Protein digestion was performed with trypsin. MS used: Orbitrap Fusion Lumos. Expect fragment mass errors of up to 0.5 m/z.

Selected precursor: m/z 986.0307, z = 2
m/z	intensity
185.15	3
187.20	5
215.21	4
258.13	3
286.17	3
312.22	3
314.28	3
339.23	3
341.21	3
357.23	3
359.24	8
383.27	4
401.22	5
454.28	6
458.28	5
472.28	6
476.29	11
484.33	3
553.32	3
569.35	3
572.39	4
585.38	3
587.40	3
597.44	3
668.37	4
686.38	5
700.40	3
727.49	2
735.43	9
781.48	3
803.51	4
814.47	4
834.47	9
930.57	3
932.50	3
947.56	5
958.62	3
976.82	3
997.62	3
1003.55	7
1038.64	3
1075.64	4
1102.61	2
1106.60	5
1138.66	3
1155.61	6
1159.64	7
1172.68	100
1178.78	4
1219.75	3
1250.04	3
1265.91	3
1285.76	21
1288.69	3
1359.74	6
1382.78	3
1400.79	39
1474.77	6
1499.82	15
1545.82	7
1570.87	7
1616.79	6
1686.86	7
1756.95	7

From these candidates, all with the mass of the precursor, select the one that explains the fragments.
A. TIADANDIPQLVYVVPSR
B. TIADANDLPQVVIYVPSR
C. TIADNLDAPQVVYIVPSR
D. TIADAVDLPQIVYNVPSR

The answer is D, TIADAVDLPQIVYNVPSR. b and y ions that find a matching peak: 11 for A, 12 for B, 11 for C and 19 for D.

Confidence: 99%
What each peak is:
  187.20 a2
  215.21 b2
  258.13 a3
  286.17 b3
  341.21 y3-H2O
  359.24 y3
  383.27 b4-H2O
  401.22 b4
  454.28 b5-H2O
  458.28 y4
  472.28 b5
  553.32 b6-H2O
  572.39 y5
  668.37 b7-H2O
  686.38 b7
  735.43 y6
  781.48 b8-H2O
  834.47 y7
  930.57 y8-NH3
  947.56 y8
  1075.64 y9
  1155.61 y10-NH3
  1172.68 y10
  1219.75 b12-NH3
  1285.76 y11
  1400.79 y12
  1499.82 y13
  1570.87 y14
  1756.95 y16